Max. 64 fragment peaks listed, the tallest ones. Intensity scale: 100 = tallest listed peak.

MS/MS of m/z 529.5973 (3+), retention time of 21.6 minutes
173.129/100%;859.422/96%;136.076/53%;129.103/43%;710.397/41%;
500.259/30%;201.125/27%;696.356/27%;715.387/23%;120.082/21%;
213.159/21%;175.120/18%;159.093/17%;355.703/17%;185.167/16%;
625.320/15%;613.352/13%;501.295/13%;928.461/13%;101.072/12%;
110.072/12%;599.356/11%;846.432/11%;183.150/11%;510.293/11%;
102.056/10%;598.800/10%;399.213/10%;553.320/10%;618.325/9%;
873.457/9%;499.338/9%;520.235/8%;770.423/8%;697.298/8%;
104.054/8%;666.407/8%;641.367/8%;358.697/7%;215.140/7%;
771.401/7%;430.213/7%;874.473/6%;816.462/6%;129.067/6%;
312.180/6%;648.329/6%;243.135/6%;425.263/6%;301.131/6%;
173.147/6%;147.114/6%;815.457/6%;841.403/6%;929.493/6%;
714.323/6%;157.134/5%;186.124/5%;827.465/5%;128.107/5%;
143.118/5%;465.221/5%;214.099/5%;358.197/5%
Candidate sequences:
1. WNVNAEYPITSHR [0.99]
Monoisotopic mass: 1585.7637 Da | Bonds covered: 8 of 12 | Organism: Acididesulfobacillus acetoxydans | Measured neutral mass: 1585.770 Da | Order taken from the database: W1-N2, V3-E6
Fragment annotation:
  136.08 imm. Y
  710.40 y6
  500.26 y4
  175.12 y1
  159.09 imm. W
  355.70 y6^2
  613.35 y5
  110.07 imm. H
  102.06 imm. E
  399.21 y3
  873.46 y7
  697.30 b6-17
  312.18 y2
  301.13 b2
  714.32 b6
Probable co-eluting peptide: SIYADSYLK, charge 2, m/z 530.27; its peaks: y1 147.11, b2 201.13, y4 510.29, y5 625.32, y6 696.36, y7 859.42

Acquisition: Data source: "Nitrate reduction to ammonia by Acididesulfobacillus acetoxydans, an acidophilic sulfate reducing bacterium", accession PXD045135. Biological source: Acididesulfobacillus acetoxydans. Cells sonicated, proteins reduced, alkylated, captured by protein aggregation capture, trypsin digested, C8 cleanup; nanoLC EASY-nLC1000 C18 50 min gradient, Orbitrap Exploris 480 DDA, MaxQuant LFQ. Sample details: strain: DSM 29876; material: cells; medium: anoxic basal medium with glycerol and yeast extract; time: mid-exponential phase; treatment: nitrate as electron acceptor (20 mM nitrate). Peptides were produced with trypsin as the protease. For these measurements the instrument was Orbitrap Exploris 480 and fragmentation was done by HCD.